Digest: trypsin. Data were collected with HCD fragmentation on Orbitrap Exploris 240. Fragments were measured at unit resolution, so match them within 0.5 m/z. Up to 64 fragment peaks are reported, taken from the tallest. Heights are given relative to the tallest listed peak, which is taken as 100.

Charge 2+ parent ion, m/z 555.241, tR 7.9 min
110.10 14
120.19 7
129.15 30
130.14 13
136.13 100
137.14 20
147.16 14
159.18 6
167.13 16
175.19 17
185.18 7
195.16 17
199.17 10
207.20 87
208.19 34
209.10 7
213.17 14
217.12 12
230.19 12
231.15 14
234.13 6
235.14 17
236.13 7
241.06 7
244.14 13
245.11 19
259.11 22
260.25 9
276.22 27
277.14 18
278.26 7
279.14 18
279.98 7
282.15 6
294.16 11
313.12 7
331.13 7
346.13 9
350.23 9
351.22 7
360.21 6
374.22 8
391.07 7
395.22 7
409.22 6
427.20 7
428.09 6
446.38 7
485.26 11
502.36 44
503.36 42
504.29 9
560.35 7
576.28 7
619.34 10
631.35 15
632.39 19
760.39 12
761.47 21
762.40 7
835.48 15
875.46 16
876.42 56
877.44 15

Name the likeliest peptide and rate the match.
AYDEEPETR, probability 99%

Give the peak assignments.
136.13  Imm-Y
207.20  a(2)
502.36  y(4)
276.22  y(2)
235.14  b(2)
175.19  y(1)
875.46  y(7)
631.35  y(5)
760.39  y(6)
217.12  b(2)-H2O
485.26  y(4)-NH3
350.23  b(3)

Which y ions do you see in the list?
y1, y2, y4, y5, y6 and y7.